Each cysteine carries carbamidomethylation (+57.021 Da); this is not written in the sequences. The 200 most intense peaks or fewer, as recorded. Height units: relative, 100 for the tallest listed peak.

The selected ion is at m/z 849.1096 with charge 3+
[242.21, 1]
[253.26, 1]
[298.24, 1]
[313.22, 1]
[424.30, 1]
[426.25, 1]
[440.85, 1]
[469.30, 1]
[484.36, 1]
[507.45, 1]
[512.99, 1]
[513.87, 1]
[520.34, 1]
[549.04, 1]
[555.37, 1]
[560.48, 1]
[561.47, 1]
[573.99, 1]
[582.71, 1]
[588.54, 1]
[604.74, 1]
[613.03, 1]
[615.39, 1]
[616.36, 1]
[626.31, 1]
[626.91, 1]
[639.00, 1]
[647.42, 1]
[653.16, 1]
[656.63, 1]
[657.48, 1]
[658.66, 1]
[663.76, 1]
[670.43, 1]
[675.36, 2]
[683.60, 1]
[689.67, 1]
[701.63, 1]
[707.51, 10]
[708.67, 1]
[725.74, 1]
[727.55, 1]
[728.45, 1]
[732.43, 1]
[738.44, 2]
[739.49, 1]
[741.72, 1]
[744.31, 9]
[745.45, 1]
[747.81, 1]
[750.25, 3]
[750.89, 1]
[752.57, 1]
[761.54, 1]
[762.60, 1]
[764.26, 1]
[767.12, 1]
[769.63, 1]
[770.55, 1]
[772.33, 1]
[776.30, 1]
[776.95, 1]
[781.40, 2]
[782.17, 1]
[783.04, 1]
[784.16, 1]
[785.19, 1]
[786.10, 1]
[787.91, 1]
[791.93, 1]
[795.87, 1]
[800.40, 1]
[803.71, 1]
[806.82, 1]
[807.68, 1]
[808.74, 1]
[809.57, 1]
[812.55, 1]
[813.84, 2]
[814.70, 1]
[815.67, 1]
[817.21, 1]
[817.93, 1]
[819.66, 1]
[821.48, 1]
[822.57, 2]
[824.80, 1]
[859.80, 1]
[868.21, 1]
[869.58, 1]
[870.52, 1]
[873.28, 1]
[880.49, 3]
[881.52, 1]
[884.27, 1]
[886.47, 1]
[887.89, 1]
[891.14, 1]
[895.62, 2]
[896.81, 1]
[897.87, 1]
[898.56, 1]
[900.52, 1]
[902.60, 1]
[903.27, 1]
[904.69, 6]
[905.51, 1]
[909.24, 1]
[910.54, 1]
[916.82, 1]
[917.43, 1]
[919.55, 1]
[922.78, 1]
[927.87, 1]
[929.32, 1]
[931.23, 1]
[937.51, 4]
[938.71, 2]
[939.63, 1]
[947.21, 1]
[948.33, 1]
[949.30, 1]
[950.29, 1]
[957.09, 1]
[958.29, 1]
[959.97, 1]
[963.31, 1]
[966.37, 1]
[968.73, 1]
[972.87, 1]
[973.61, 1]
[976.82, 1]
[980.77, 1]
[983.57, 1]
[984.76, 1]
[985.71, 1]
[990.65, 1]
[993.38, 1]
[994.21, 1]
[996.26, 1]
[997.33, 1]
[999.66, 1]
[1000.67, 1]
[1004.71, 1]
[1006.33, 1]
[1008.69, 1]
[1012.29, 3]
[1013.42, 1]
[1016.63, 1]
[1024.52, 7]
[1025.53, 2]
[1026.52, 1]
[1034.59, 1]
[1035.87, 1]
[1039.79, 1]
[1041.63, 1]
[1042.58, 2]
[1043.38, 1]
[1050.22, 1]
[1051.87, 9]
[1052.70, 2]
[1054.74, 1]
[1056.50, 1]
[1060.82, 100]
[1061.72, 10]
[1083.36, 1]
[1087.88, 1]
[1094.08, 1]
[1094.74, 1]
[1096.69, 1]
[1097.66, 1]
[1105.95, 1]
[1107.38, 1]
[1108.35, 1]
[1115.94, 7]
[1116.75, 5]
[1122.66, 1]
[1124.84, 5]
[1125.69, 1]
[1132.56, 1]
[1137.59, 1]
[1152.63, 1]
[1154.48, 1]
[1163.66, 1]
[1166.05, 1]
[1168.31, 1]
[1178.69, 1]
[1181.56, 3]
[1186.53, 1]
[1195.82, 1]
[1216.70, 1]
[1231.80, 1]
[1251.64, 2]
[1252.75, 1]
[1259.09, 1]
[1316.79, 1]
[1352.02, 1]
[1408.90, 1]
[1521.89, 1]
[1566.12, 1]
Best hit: ALIQPSQCSPLVNISGPLDHSSPK, very strong, 99%
PTMs: only the fixed ones
Chemical formula: C110H181N31O36S
Calculated mass: 2544.3006 Da
Explained intensity: 52%
Precursor neutral mass: 2544.307 Da
Residues whose order the peaks leave open: A1-L2, S6-Q7, C8-I14, G16-K24
Identified fragments:
707.51 → y20^3
744.31 → y21-H2O^3
750.25 → y21^3
904.69 → y17^2
937.51 → y9
938.71 → y9 M+1
1012.29 → y19^2
1024.52 → y10
1025.53 → y10 M+1
1051.87 → y20-H2O^2 or y20-NH3^2
1060.82 → y20^2
1124.84 → y21^2
1181.56 → y22^2

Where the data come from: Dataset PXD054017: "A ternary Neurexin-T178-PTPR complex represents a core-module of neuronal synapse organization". The study covers Mus musculus and Rattus norvegicus. Sample conditions: material: brain membrane fraction; treatment: affinity purification with anti-TAFA1; method: Orbitrap Elite, CID top10. Enzymatic digestion was performed using trypsin. Fragment ions were generated by CID. Low-resolution MS/MS; allow 0.5 m/z on fragment masses.